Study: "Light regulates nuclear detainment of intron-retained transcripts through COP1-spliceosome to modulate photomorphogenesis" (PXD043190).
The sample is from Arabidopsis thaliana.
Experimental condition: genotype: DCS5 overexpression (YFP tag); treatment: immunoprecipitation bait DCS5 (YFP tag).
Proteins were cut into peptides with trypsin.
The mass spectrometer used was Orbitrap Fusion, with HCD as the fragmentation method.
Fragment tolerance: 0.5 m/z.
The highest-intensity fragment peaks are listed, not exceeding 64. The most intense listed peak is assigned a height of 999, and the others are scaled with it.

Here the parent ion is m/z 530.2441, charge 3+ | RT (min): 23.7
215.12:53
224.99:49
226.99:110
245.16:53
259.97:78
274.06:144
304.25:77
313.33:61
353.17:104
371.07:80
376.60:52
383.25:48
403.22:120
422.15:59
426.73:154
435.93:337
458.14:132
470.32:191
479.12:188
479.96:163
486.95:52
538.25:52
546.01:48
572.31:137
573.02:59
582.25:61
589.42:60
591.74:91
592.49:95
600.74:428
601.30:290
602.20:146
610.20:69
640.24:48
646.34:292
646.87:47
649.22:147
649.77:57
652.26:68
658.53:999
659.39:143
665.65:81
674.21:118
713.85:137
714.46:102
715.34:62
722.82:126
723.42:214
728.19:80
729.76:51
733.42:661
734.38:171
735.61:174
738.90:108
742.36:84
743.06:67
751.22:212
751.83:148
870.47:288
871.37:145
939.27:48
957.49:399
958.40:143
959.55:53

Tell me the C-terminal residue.
Arginine [R].

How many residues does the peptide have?
The peptide is 16 residues long.

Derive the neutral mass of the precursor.
In daltons, 1587.710, from (m/z − 1.00728) × 3.

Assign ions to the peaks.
{"y2": 304.25, "y3": 403.22, "y5": 589.42, "y6": 646.34, "y7": 733.42, "y8": 870.47, "y8^2": 435.93, "y9": 957.49, "y9^2": 479.12, "y10^3": 353.17, "y12^2": 600.74, "y13^2": 658.53, "y14^2": 722.82, "y15^2": 751.22, "b3": 274.06, "y8-H2O^2": 426.73, "y9-H2O^2": 470.32, "y14-H2O^2": 713.85, "y15-H2O^2": 742.36, "b4-H2O": 371.07, "y11^2 or y5-NH3": 572.31, "y7 M+1": 734.38, "y8 M+1": 871.37, "y9 M+1": 958.40}

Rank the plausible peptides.
SGEDGSVSHSGSVVER - confident